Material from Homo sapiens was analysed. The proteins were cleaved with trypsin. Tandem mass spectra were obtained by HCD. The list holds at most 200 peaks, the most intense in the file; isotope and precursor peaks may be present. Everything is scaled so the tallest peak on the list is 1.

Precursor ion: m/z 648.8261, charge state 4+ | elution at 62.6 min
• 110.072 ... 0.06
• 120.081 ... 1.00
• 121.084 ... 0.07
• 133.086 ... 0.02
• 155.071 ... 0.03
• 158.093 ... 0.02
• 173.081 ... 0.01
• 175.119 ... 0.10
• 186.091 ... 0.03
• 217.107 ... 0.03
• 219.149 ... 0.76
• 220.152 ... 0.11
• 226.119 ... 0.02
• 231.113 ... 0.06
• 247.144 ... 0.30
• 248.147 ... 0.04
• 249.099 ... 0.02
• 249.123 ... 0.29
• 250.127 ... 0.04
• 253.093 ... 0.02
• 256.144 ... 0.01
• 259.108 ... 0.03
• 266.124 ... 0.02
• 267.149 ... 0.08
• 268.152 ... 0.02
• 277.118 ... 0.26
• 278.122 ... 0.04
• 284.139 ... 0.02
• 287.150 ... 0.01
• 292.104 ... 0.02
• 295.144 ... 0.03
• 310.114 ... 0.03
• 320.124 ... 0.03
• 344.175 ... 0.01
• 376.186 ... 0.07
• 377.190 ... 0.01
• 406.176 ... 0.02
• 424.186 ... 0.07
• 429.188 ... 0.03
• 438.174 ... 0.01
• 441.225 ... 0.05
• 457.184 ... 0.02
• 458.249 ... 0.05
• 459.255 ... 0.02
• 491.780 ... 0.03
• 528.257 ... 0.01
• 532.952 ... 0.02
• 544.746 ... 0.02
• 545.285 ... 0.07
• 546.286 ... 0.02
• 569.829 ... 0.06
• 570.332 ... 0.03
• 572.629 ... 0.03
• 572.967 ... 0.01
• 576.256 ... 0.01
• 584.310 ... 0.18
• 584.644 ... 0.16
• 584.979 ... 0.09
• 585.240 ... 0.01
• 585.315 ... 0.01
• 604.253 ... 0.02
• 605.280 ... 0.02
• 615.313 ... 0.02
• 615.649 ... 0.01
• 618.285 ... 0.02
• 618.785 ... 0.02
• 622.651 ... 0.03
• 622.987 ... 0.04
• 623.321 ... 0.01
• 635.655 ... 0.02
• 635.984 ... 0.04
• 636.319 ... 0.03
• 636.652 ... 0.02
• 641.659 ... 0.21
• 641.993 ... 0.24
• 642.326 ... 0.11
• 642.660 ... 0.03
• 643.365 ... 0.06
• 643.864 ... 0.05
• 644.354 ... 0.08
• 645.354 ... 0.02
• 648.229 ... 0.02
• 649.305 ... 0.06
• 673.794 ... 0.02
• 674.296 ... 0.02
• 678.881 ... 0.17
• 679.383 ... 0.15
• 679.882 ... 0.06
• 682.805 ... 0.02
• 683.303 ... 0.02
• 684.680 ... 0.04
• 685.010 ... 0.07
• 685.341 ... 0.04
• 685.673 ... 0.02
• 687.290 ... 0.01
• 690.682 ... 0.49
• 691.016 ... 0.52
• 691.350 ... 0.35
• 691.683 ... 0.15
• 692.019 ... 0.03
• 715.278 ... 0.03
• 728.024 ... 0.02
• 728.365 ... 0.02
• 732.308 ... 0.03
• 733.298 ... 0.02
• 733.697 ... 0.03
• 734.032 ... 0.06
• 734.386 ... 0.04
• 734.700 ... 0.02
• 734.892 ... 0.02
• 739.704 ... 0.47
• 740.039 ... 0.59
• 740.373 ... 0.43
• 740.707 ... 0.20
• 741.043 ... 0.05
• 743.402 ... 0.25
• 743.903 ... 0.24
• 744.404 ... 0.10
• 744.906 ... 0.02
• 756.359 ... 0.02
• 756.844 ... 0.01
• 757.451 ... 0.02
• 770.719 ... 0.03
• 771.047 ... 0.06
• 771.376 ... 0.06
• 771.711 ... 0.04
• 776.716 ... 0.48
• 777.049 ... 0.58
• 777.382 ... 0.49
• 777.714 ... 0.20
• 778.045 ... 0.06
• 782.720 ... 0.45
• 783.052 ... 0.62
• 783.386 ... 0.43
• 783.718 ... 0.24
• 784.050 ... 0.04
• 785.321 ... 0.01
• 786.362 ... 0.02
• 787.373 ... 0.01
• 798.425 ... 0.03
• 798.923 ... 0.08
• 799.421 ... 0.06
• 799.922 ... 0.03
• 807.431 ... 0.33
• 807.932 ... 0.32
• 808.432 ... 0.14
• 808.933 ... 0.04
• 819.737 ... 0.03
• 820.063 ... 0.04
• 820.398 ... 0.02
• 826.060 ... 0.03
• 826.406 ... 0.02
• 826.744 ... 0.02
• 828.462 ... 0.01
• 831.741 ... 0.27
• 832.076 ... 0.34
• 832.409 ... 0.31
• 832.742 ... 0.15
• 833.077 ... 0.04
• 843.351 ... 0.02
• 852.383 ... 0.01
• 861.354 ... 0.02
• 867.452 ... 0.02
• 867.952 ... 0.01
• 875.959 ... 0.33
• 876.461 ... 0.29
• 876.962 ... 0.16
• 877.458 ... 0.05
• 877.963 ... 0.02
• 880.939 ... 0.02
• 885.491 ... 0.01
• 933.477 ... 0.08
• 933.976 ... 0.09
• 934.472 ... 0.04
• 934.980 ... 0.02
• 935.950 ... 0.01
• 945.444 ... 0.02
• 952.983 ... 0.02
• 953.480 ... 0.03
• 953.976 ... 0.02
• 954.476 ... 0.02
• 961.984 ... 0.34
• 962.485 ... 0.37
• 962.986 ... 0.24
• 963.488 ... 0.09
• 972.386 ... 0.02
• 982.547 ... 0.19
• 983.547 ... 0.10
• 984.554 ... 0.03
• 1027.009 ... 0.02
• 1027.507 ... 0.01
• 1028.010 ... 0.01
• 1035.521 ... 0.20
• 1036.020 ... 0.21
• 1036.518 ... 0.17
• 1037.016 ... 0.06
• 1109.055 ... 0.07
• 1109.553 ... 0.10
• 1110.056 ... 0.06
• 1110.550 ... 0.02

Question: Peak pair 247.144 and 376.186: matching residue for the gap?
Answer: The gap equals 129.042 and corresponds to glutamate (E), which has a residue mass of 129.043.

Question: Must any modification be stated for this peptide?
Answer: Negative.

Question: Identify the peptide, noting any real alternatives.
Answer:
1. VFEFFGDHQEAFRPGAIVSPWR	high, 99%

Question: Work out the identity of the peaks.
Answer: 110.07 Imm-H; 120.08 Imm-F; 121.08 Imm-F isotope; 158.09 y1-NH3; 175.12 y1; 219.15 a2; 220.15 a2 isotope; 226.12 int. PGA; 247.14 b2; 248.15 b2 isotope; 249.12 int. FE-CO; 250.13 int. FE-CO isotope; 253.09 int. DH; 256.14 int. PW-CO; 259.11 int. FE-H2O; 266.12 int. HQ; 267.15 int. FF-CO; 268.15 int. FF-CO isotope; 277.12 int. FE; 278.12 int. FE isotope; 284.14 int. PW; 295.14 int. FF; 310.11 int. GDH; 320.12 int. FGD; 344.18 y2-NH3; 376.19 b3; 377.19 b3 isotope; 406.18 int. FEF-H2O; 424.19 int. FEF; 438.17 int. GDHQ; 441.23 y3-NH3; 457.18 int. FGDH; 458.25 y3; 459.26 y3 isotope; 491.78 y9^2+; 528.26 y4-NH3; 545.29 y4; 546.29 y4 isotope; 569.83 y10^2+; 570.33 y10^2+ isotope; 584.31 y15^3+; 584.64 y15^3+ isotope; 584.98 y15^3+ 2nd isotope; 585.32 y15^3+ 3rd isotope; 622.65 y16^3+; 622.99 y16^3+ isotope; 623.32 y16^3+ 2nd isotope; 641.66 y17^3+; 641.99 y17^3+ isotope; 642.33 y17^3+ 2nd isotope; 642.66 y17^3+ 3rd isotope; 643.37 y11^2+; 643.86 y11^2+ isotope; 644.35 y5; 645.35 y5 isotope; 678.88 y12^2+; 679.38 y12^2+ isotope; 679.88 y12^2+ 2nd isotope; 690.68 y18^3+; 691.02 y18^3+ isotope; 691.35 y18^3+ 2nd isotope; 691.68 y18^3+ 3rd isotope; 739.70 y19^3+; 740.04 y19^3+ isotope; 740.37 y19^3+ 2nd isotope; 740.71 y19^3+ 3rd isotope; 743.40 y13^2+; 743.90 y13^2+ isotope; 744.40 y13^2+ 2nd isotope; 744.91 y13^2+ 3rd isotope; 782.72 y20^3+; 783.05 y20^3+ isotope; 783.39 y20^3+ 2nd isotope; 783.72 y20^3+ 3rd isotope; 798.43 y14-H2O^2+; 798.92 y14-NH3^2+; 799.42 y14-NH3^2+ isotope; 799.92 y14-NH3^2+ 2nd isotope; 807.43 y14^2+; 807.93 y14^2+ isotope; 808.43 y14^2+ 2nd isotope; 808.93 y14^2+ 3rd isotope; 831.74 y21^3+; 832.08 y21^3+ isotope; 832.41 y21^3+ 2nd isotope; 832.74 y21^3+ 3rd isotope; 867.45 y15-NH3^2+; 867.95 y15-NH3^2+ isotope; 875.96 y15^2+; 876.46 y15^2+ isotope; 876.96 y15^2+ 2nd isotope; 877.46 y15^2+ 3rd isotope; 885.49 y8; 933.48 y16^2+; 933.98 y16^2+ isotope; 934.47 y16^2+ 2nd isotope; 934.98 y16^2+ 3rd isotope; 952.98 y17-H2O^2+; 953.48 y17-NH3^2+; 953.98 y17-NH3^2+ isotope; 954.48 y17-NH3^2+ 2nd isotope; 961.98 y17^2+; 962.49 y17^2+ isotope; 962.99 y17^2+ 2nd isotope; 963.49 y17^2+ 3rd isotope; 982.55 y9; 983.55 y9 isotope; 984.55 y9 2nd isotope; 1027.01 y18-NH3^2+; 1027.51 y18-NH3^2+ isotope; 1028.01 y18-NH3^2+ 2nd isotope; 1035.52 y18^2+; 1036.02 y18^2+ isotope; 1036.52 y18^2+ 2nd isotope; 1037.02 y18^2+ 3rd isotope; 1109.06 y19^2+; 1109.55 y19^2+ isotope; 1110.06 y19^2+ 2nd isotope; 1110.55 y19^2+ 3rd isotope

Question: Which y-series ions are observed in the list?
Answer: y1, y3, y4, y5, y8, y9, y10, y11, y12, y13, y14, y15, y16, y17, y18, y19, y20 and y21.

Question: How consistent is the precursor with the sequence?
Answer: Compared with the calculated m/z (648.8250), the error amounts to +1.7 ppm.